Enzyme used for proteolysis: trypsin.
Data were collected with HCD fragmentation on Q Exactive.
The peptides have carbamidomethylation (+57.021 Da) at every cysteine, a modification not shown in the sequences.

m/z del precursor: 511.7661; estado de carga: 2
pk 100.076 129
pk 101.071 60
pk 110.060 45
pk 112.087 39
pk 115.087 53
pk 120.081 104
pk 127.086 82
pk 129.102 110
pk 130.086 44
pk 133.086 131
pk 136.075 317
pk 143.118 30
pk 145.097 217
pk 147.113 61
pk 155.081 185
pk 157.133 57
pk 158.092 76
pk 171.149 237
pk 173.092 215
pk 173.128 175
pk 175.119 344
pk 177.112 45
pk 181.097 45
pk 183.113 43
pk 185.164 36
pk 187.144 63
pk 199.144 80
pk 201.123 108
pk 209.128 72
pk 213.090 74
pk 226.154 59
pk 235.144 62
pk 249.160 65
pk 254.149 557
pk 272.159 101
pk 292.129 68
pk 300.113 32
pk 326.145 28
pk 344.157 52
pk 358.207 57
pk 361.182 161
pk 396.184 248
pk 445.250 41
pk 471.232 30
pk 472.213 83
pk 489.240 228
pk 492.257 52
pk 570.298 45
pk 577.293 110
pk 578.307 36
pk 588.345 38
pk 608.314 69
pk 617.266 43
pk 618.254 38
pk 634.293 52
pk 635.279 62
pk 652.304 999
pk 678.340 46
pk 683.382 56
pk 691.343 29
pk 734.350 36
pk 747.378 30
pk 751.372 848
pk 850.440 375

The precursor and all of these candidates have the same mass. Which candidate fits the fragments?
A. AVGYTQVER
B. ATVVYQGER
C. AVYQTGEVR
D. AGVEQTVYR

The answer is ATVVYQGER, option B.

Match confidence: 99%
Ion assignments:
  101.071 imm(Q)
  112.087 imm(R-NH3)
  136.075 imm(Y)
  145.097 a2
  155.081 b2-H2O
  158.092 y1-NH3
  171.149 internal VV-CO
  173.092 b2
  173.128 internal TV-CO
  175.119 y1
  183.113 internal TV-H2O
  199.144 internal VV
  201.123 internal TV
  254.149 b3-H2O
  272.159 b3
  292.129 internal YQ
  344.157 y3-NH3
  361.182 y3
  471.232 y4-H2O
  472.213 y4-NH3
  489.240 y4
  634.293 y5-H2O
  635.279 y5-NH3
  652.304 y5
  734.350 y6-NH3
  751.372 y6
  850.440 y7